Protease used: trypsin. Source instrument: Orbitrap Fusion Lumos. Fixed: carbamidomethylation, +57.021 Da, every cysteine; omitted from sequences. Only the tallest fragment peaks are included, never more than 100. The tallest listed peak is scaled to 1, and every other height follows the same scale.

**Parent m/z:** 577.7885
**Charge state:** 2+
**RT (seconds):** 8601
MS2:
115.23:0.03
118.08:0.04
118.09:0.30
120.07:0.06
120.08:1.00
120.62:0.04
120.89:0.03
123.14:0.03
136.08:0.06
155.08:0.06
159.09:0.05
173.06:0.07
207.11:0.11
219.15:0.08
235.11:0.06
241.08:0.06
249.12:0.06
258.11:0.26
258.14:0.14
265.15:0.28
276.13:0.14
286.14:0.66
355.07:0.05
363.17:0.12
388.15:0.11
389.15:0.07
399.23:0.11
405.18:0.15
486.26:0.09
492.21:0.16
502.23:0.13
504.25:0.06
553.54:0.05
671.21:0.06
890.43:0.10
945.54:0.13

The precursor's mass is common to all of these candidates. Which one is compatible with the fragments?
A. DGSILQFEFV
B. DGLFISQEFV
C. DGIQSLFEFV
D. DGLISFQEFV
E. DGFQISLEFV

D: DGLISFQEFV. Matched b and y ion counts: 5 for A, 5 for B, 5 for C, 7 for D and 4 for E.

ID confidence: 99%
Fragment assignments: y1 at 118.09, imm. F at 120.08, b2 at 173.06, internal-SF-CO at 207.11, internal-SF at 235.11, internal-QE at 258.11, a3 at 258.14, y2 at 265.15, internal-FQ at 276.13, b3 at 286.14, internal-SFQ at 363.17, b4 at 399.23, internal-FQE at 405.18, b5 at 486.26, internal-SFQE at 492.21, b8 at 890.43